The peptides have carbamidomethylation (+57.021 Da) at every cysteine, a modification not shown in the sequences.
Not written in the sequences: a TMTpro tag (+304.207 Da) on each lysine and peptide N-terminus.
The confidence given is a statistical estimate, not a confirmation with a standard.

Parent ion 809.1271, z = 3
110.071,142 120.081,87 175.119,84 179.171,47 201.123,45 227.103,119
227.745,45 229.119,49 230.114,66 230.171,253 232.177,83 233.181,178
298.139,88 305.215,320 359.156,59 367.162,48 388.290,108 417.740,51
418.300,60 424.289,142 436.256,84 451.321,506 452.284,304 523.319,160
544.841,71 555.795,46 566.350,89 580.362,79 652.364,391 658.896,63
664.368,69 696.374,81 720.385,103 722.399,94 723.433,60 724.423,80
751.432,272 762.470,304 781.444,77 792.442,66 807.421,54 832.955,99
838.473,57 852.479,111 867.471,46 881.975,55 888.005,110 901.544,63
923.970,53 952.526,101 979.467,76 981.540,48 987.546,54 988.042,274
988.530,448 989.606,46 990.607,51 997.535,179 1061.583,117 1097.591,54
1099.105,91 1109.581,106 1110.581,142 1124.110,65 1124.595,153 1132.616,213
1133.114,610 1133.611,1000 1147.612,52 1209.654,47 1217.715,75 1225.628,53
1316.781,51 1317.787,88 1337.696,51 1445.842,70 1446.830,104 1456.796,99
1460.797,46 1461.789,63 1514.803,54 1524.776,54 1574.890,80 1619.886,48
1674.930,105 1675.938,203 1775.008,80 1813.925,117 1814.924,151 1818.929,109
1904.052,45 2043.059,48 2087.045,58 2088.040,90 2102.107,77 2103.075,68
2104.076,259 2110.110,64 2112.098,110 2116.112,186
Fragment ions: 451.321 y1 | 566.350 y2 | 762.470 y4 | 989.606 y6 | 544.841 y7^2+ | 1217.715 y8 | 1316.781 y9 | 658.896 y9^2+ | 1445.842 y10 | 1674.930 y12 | 987.546 y15^2+ | 452.284 b1 | 523.319 b2 | 652.364 b3 | 751.432 b4 | 852.479 b5 | 1109.581 b7 | 1337.696 b9 | 988.042 b15^2+ | 901.544 y5-NH3 | 424.289 a1 | 723.433 a4 | 359.156 internal TQE | 120.081 immonium F | 305.215 intact tag | 990.607 y6 iso1 | 1110.581 b7 iso1 | 1675.938 y12 iso1
First choice: FAEVTQEVEVARPVDK
Posterior probability: 99%
Mods: only the fixed ones
Formula: C96[13C]14H179N23[15N]4O33
Calculated monoisotopic mass: 2424.3510 Da
Precursor mass error: +3.5 ppm
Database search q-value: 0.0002
Source protein: Kinesin-like protein KIF23 (KIF23, Q02241)
Organism: Homo sapiens
Neutral mass: 2424.359 Da
Residues the ladder does not order: A11-R12, P13-V14

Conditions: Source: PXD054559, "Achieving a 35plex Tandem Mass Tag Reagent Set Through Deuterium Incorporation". Source organism: Homo sapiens. Recorded for this sample: material: cells. Protein digestion was performed with trypsin. Spectra were acquired by HCD fragmentation.